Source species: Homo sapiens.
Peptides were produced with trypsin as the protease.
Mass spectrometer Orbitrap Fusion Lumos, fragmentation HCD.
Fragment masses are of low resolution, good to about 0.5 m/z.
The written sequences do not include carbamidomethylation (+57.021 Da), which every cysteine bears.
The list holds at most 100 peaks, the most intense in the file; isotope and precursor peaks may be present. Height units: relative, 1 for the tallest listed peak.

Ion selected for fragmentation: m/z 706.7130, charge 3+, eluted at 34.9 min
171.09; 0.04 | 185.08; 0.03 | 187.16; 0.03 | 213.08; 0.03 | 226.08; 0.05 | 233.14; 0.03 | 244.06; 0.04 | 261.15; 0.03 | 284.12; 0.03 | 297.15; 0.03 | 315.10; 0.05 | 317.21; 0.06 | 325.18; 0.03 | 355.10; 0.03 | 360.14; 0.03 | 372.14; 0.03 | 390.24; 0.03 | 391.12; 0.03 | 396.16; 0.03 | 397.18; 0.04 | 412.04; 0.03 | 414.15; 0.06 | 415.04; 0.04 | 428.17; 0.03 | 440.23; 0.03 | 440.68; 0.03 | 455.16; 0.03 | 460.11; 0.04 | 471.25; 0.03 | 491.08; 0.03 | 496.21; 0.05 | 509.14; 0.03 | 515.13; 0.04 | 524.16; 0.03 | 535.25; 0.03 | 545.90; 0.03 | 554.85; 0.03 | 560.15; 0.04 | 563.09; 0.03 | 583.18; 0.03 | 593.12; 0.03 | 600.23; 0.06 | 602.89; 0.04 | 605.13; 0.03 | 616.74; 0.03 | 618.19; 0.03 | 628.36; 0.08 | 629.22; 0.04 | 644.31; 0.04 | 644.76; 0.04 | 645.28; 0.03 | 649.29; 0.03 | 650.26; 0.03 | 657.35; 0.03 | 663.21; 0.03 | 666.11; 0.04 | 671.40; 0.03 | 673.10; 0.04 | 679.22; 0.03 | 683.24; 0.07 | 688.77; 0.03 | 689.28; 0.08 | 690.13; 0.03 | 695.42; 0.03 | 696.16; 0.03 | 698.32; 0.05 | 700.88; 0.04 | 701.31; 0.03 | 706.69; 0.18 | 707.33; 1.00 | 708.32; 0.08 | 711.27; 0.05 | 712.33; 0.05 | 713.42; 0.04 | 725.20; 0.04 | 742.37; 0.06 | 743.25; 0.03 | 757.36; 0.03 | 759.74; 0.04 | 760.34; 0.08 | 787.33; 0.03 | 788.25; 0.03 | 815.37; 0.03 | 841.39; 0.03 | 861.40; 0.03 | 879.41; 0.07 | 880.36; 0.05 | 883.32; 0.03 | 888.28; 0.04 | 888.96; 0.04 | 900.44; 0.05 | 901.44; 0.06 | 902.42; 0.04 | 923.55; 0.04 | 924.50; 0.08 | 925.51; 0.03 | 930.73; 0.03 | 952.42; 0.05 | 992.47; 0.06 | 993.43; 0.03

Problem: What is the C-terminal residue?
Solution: It is lysine (K).

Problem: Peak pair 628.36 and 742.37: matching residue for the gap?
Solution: Gap 114.01: asparagine (N), residue mass 114.04.

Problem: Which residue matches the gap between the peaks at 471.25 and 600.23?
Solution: The separation is 128.98, consistent with glutamate (E) at residue mass 129.04.

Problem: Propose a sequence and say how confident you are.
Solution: ADGVKEPQTTVIHNPVDGIK, 99%

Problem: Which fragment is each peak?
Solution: y6 at 628.36, y8 at 879.41, y7 at 742.37, b6 at 600.23, y9 at 992.47, y3 at 317.21, b17++ at 901.44, y13++ at 711.27, y8 13C at 880.36, b3 at 244.06, y6 13C at 629.22, y9 13C at 993.43, b5 at 471.25, y7 13C at 743.25, b13++ at 688.77

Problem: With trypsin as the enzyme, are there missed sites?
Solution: 1, namely after K5.